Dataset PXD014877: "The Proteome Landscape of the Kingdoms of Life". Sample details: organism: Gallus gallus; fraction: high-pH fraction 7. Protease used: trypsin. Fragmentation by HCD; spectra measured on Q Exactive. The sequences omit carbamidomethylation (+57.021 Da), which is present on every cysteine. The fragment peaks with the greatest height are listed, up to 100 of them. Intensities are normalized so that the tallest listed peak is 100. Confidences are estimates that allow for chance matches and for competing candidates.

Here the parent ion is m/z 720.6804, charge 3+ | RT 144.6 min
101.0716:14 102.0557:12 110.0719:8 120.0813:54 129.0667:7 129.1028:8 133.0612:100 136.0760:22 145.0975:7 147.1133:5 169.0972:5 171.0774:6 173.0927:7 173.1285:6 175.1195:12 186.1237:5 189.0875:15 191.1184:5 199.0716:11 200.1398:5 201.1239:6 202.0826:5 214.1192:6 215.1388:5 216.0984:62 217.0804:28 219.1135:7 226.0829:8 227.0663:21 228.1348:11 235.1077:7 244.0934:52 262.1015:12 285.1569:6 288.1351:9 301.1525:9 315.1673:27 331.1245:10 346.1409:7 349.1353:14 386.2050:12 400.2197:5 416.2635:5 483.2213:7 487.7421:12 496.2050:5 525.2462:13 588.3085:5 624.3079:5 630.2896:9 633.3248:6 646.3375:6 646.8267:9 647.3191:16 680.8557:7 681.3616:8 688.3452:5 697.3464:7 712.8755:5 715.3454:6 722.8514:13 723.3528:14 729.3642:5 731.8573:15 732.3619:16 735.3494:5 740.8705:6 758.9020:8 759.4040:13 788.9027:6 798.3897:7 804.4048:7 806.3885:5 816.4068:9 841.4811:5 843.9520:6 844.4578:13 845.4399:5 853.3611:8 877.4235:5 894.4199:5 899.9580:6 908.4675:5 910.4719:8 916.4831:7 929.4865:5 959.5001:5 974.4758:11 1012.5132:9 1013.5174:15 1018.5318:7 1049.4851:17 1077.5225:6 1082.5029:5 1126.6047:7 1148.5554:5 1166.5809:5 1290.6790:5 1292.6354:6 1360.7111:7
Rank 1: TNVANFPGHSGPITSIAFSEN
Match confidence: 99%
Not ruled out: -
Chemical formula: C95H142N26O32; Calculated monoisotopic mass: 2159.0283 Da; Precursor error: -4.2 ppm; Intensity explained: 54%
What each peak is: 102.06 [Imm-E]; 110.07 [Imm-H]; 120.08 [Imm-F]; 133.06 [y1]; 171.08 [internal-TS-H2O]; 173.13 [internal-SI-CO]; 186.12 [internal-NV-CO]; 189.09 [internal-TS]; 191.12 [internal-AF-CO]; 199.07 [b2-NH3]; 201.12 [internal-SI]; 214.12 [internal-NV]; 215.14 [internal-IT]; 216.10 [b2]; 217.08 [internal-SE]; 219.11 [internal-AF]; 235.11 [internal-FS]; 244.09 [y2-H2O]; 262.10 [y2]; 285.16 [internal-NVA]; 315.17 [b3]; 331.12 [y3-H2O]; 349.14 [y3]; 386.21 [b4]; 483.22 [b5-NH3]; 496.21 [y4]; 630.29 [b6-NH3]; 646.83 [b13++]; 647.32 [b6]; 688.35 [b14-H2O++]; 697.35 [b14++]; 731.86 [b15-H2O++]; 732.36 [b15-NH3++]; 740.87 [b15++]; 788.90 [b16-NH3++]; 1082.50 [b11]; 1292.64 [b13]